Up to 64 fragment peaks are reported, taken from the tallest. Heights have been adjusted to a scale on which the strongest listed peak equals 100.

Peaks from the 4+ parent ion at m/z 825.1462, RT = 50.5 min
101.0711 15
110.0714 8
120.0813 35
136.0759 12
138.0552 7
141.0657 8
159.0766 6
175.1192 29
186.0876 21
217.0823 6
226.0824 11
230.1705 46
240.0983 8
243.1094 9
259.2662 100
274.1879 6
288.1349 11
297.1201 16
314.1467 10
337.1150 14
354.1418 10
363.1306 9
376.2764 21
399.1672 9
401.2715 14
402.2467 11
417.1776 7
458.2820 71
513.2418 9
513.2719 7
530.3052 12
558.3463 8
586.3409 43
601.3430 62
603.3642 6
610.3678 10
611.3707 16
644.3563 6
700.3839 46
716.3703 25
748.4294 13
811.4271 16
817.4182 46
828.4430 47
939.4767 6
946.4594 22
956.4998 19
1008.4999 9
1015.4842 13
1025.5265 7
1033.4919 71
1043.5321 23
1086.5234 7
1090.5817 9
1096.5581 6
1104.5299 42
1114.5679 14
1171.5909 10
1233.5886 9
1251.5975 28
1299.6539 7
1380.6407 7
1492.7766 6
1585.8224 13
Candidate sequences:
1. [TMT6plex]-K[Succinyl]QNQQSAGQQGQFGTEFASETDAQQVR (confidence 90%)
Explained intensity: 69%
Bonds covered: 21 of 26
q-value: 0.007
Protein: Small, acid-soluble spore protein gamma-type (sspE, P07784)
Position in protein: 44-70
Order taken from the database: Q10-T15
Identified fragments:
mz,ion
175.12,y1+
274.19,y2+
402.25,y3+
530.31,y4+
601.34,y5+
716.37,y6+
817.42,y7+
946.46,y8+
1033.49,y9+
1104.53,y10+
1251.60,y11+
1380.64,y12+
458.28,b1+
586.34,b2+
700.38,b3+
828.44,b4+
956.50,b5+
1043.53,b6+
1114.57,b7+
1171.59,b8+
1299.65,b9+
1015.48,y9-H2O+
1086.52,y10-H2O+
1233.59,y11-H2O+
939.48,b5-NH3+
1025.53,b6-H2O+
1096.56,b7-H2O+
558.35,a2+
141.07,int. SA-H2O
159.08,int. SA
186.09,int. GQ
217.08,int. SE
243.11,int. QN
314.15,int. GQQ
101.07,imm. Q
120.08,imm. F
230.17,cleaved tag

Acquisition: Sample species: Bacillus subtilis PY79. Conditions of this sample: strain: PY79; material: mature spores; extract: high pH reversed-phase peptide fraction; fraction: 2. Digestion protease: trypsin. Mass spectrometer used: Orbitrap Fusion.